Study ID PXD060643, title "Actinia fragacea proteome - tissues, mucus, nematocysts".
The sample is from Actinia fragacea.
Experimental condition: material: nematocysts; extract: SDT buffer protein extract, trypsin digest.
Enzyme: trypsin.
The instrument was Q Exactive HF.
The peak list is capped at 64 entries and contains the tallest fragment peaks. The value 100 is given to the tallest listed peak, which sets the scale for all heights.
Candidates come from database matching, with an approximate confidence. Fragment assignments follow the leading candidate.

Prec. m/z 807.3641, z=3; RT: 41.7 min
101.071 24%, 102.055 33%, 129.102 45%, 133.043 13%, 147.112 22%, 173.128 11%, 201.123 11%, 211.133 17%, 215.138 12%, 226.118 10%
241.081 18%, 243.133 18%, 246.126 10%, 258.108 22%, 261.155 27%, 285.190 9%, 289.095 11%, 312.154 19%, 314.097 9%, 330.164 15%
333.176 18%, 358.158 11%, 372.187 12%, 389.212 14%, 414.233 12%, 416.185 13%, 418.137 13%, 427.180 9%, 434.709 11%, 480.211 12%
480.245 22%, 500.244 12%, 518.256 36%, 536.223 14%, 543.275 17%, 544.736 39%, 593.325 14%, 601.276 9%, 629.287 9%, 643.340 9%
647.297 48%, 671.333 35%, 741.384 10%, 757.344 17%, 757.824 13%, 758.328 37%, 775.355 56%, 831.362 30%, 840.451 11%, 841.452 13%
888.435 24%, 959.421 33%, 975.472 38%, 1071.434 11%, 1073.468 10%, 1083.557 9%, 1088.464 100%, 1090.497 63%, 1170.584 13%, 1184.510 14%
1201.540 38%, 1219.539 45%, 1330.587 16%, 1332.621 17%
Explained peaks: 147.112 y1 +K | 261.155 y2 +N | 389.212 y3 +Q | 518.256 y4 +E | 647.297 y5 +E | 775.355 y6 +Q | 888.435 y7 +L | 975.472 y8 +S | 1090.497 y9 +D | 1219.539 y10 +E | 1332.621 y11 +L | 285.190 b3 +KGV | 414.233 b4 +E | 543.275 b5 +E | 671.333 b6 +Q | 831.362 b7 +C[+57.0215] | 416.185 b7^2+ | 959.421 b8 +Q | 480.211 b8^2+ | 1088.464 b9 +E | 544.736 b9^2+ | 1201.540 b10 +L | 601.276 b10^2+ | 1330.587 b11 +E | 129.102 y1-H2O | 372.187 y3-NH3 | 500.244 y4-H2O | 629.287 y5-H2O | 757.344 y6-H2O | 758.328 y6-NH3 | 1073.468 y9-NH3 | 1071.434 b9-NH3 | 536.223 b9-NH3^2+ | 1184.510 b10-NH3 | 757.824 b13-H2O^2+ | 643.340 a6 | 173.128 SL-CO internal | 201.123 SL internal | 215.138 EL-CO internal | 243.133 EL internal | 258.108 EQ internal | 289.095 QC[+57.0215] internal | 358.158 VEE internal | 418.137 EQC[+57.0215] internal | 101.071 immonium Q | 102.055 immonium E | 133.043 immonium C(cam)
Peptide candidates: {"KGVEEQC[+57.0215]QELEDSLQEEQNK": 0.99}
Theoretical neutral mass: 2419.0809 Da; Precursor error: -4.3 ppm; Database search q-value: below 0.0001; Neutral mass: 2419.070 Da; Stretches of unproven order: K1-V3